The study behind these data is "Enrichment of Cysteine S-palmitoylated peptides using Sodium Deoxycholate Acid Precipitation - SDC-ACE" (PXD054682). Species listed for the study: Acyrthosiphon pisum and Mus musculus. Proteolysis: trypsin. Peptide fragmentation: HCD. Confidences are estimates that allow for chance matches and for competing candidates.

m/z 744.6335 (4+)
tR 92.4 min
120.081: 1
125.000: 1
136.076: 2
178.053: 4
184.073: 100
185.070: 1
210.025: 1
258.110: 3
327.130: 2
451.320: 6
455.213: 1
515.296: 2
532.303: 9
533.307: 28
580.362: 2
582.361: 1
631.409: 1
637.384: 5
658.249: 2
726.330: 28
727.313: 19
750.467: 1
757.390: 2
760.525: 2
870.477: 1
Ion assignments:
451.32: y1 +K[TMTpro]
580.36: y2 +E
637.38: y3 +G
750.47: y4 +I
757.39: b7
870.48: b8 +L
Top candidate: VIEAC[Carbamidomethyl]ALLPDLEMLPGGDMAEIGEK[TMTpro]
Match confidence: 0.90
Formula: C123[13C]7H216N28[15N]2O42S3
Backbone bonds with an ion: 6 of 24
Measured neutral mass: 2974.505 Da
Order not shown by the fragments: V1-L7, P9-E21